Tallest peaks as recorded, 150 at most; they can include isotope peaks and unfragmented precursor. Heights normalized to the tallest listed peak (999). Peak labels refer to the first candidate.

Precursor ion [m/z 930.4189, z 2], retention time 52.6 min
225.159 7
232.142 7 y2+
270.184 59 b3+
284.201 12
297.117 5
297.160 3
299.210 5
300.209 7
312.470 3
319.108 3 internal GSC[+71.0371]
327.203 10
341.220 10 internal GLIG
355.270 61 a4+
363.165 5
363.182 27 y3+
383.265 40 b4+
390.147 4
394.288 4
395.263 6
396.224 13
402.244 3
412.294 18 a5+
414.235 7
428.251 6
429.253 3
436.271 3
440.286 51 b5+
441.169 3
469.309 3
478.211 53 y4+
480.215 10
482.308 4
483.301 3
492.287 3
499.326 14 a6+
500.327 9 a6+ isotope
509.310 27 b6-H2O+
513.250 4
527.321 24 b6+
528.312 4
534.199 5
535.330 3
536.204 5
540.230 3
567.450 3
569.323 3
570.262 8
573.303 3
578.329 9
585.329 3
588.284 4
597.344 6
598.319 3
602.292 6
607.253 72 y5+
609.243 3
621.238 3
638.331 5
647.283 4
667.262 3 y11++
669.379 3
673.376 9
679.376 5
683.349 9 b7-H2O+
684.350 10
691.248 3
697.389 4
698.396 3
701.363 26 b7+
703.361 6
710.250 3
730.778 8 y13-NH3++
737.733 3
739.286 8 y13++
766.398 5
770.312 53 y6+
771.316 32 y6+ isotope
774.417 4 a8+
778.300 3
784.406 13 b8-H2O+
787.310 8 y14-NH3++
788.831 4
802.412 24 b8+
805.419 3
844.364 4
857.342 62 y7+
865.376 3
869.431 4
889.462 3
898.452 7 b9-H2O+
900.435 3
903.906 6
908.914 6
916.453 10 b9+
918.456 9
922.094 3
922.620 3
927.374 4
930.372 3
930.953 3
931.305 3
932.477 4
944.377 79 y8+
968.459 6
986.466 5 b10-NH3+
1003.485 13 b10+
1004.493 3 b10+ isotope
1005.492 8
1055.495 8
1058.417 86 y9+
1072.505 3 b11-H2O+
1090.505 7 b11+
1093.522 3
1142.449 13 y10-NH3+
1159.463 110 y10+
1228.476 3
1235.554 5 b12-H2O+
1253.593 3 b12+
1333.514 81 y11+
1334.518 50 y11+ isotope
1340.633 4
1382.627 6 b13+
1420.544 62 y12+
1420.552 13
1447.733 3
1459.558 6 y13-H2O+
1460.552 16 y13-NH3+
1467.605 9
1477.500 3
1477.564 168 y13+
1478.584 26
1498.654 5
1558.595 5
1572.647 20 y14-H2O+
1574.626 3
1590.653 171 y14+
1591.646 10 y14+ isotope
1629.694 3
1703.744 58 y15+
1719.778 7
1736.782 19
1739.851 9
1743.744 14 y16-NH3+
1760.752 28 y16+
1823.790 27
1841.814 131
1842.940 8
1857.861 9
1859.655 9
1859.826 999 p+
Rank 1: VGLIGSC[+71.0371]TNSSYEDMGR, secure
Mods: propionamide on C7
Calculated monoisotopic mass: 1858.8189 Da
Matched intensity: 81%
Bonds covered: 15 of 16
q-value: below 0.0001
Taxon: Homo sapiens
Neutral mass: 1858.823 Da
Order not shown by the fragments: G16-R17

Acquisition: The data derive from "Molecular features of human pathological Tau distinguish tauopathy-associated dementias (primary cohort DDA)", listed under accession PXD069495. Sampled organism(s): Homo sapiens. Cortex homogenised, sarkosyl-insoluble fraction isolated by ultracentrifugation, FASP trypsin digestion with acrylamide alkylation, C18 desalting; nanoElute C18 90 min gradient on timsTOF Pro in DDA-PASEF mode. Experimental condition: material: cerebral cortex; clinical group: chronic traumatic encephalopathy; extract: sarkosyl-insoluble fraction. The protein sample was treated with trypsin for digestion. Measurements were performed with timsTOF Pro as the instrument.